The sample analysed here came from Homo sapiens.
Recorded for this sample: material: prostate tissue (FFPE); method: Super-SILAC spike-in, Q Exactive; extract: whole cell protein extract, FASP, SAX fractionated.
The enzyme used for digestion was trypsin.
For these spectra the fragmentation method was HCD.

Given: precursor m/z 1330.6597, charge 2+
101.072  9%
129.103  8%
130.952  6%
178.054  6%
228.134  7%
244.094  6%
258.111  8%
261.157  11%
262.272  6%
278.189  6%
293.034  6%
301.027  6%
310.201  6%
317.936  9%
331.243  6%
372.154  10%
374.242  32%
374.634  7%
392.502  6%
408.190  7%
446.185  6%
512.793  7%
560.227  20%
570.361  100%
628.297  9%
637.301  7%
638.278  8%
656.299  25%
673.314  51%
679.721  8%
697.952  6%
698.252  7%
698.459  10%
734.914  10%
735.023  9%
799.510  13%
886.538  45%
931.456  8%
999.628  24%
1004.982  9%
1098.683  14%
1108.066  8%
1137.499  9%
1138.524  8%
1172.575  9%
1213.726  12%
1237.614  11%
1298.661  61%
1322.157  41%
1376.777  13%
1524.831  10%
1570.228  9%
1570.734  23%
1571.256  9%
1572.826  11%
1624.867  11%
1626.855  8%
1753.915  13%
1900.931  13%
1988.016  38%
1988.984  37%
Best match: TSQENISFETM(ox)YDVLSTKPVLNK
Confidence: 0.99
PTMs: oxidation on M11 | Monoisotopic mass: 2659.3051 Da | Precursor error: -0.1 ppm | Explained intensity: 67% | Bonds covered: 17 of 22 | From protein: Acid ceramidase (ASAH1, Q13510) | Stretches of unproven order: T1-Q3, S7-F8, P19-V20, N22-K23
Matched peaks:
- 101.072: imm Q
- 129.103: y1-H2O
- 228.134: int(NI)
- 244.094: int(EN)
- 258.111: int(QE)
- 261.157: y2
- 372.154: int(QEN)
- 374.242: y3
- 446.185: b4
- 560.227: b5
- 570.361: y5
- 656.299: b6-NH3
- 673.314: b6
- 698.459: y6
- 799.510: y7
- 886.538: y8
- 999.628: y9
- 1098.683: y10
- 1108.066: y19++
- 1137.499: b10
- 1172.575: y20++
- 1213.726: y11
- 1298.661: precursor-CH4SO++
- 1322.157: precursor-NH3++
- 1376.777: y12
- 1624.867: y14
- 1753.915: y15
- 1988.016: y17